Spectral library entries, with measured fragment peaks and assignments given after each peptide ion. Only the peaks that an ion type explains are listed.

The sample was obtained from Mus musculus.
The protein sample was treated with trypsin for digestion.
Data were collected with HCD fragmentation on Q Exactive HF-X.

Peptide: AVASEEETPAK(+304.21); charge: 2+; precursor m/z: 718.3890
[
141.07	0.035 "internal AS-H2O"
143.12	0.135 "a2"
159.08	0.077 "internal AS"
171.11	0.292 "b2"
189.09	0.035 "internal SE-CO"
199.07	0.046 "internal SE-H2O"
213.09	0.042 "internal ET-H2O"
217.08	0.119 "internal SE"
231.10	0.029 "internal ET"
241.08	0.063 "internal EE-H2O"
242.15	0.117 "b3"
259.09	0.118 "internal EE"
270.11	0.118 "internal ASE-H2O"
288.12	0.045 "internal ASE"
305.22	0.034 "cleaved tag"
311.17	0.032 "b4-H2O"
328.12	0.029 "internal SEE-H2O"
329.18	0.035 "b4"
342.13	0.040 "internal EET-H2O"
346.13	0.082 "internal SEE"
360.14	0.037 "internal EET"
417.16	0.068 "internal ASEE"
440.22	0.036 "b5-H2O"
451.32	0.294 "y1"
475.17	0.030 "internal SEEE"
522.36	0.111 "y2"
619.42	1.000 "y3"
720.46	0.223 "y4"
831.49	0.050 "y5-H2O"
849.51	0.084 "y5"
960.54	0.031 "y6-H2O"
978.55	0.054 "y6"
]
Confidence: 99%